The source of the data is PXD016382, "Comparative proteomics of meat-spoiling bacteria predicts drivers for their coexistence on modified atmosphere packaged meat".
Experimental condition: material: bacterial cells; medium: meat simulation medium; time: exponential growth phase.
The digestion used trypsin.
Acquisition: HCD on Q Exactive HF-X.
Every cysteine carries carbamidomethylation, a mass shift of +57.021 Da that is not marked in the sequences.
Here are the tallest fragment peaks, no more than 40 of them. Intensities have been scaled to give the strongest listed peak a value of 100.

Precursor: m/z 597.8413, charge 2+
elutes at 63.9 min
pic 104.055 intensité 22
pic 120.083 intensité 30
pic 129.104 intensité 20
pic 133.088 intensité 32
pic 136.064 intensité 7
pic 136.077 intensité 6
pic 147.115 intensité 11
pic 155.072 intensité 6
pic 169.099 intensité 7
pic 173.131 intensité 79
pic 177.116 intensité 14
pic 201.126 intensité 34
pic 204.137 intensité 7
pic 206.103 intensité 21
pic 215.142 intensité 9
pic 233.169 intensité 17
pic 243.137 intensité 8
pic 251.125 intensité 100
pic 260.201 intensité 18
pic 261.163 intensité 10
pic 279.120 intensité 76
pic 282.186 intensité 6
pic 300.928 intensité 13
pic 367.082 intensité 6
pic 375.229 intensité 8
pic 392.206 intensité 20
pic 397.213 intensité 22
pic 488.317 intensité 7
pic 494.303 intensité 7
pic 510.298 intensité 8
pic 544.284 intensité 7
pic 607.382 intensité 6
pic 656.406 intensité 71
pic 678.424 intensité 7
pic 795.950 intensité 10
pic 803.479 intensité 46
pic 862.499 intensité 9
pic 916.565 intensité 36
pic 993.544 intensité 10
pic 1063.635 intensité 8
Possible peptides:
* MFIFPAIDLK (99%)
Modifications: none
Molecular formula: C59H91N11O13S
Monoisotopic mass: 1193.6519 Da
Precursor error: +13.5 ppm
Share of listed intensity explained: 65%
Bonds covered: 8 of 9
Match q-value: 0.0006
Protein match: 1-(5-phosphoribosyl)-5-[(5-phosphoribosylamino)methylideneamino] imidazole-4-carboxamide isomerase (hisA, A0A2X0QJQ3)
Protein's organism: Brochothrix thermosphacta
Order not shown by the fragments: P5-A6
Marked peaks:
pic 104.055 intensité 22 "immonium M"
pic 120.083 intensité 30 "immonium F"
pic 129.104 intensité 20 "y1-18"
pic 133.088 intensité 32 "n/a"
pic 136.064 intensité 7 "n/a"
pic 136.077 intensité 6 "n/a"
pic 147.115 intensité 11 "y1"
pic 155.072 intensité 6 "n/a"
pic 169.099 intensité 7 "internal PA"
pic 173.131 intensité 79 "n/a"
pic 177.116 intensité 14 "n/a"
pic 201.126 intensité 34 "n/a"
pic 204.137 intensité 7 "n/a"
pic 206.103 intensité 21 "n/a"
pic 215.142 intensité 9 "n/a"
pic 233.169 intensité 17 "internal FI-28"
pic 243.137 intensité 8 "n/a"
pic 251.125 intensité 100 "a2"
pic 260.201 intensité 18 "y2"
pic 261.163 intensité 10 "internal FI"
pic 279.120 intensité 76 "b2"
pic 282.186 intensité 6 "internal PAI"
pic 300.928 intensité 13 "n/a"
pic 367.082 intensité 6 "n/a"
pic 375.229 intensité 8 "y3"
pic 392.206 intensité 20 "b3"
pic 397.213 intensité 22 "internal PAID"
pic 488.317 intensité 7 "y4"
pic 494.303 intensité 7 "n/a"
pic 510.298 intensité 8 "internal PAIDL"
pic 544.284 intensité 7 "n/a"
pic 607.382 intensité 6 "n/a"
pic 656.406 intensité 71 "y6"
pic 678.424 intensité 7 "n/a"
pic 795.950 intensité 10 "n/a"
pic 803.479 intensité 46 "y7"
pic 862.499 intensité 9 "n/a"
pic 916.565 intensité 36 "y8"
pic 993.544 intensité 10 "n/a"
pic 1063.635 intensité 8 "y9"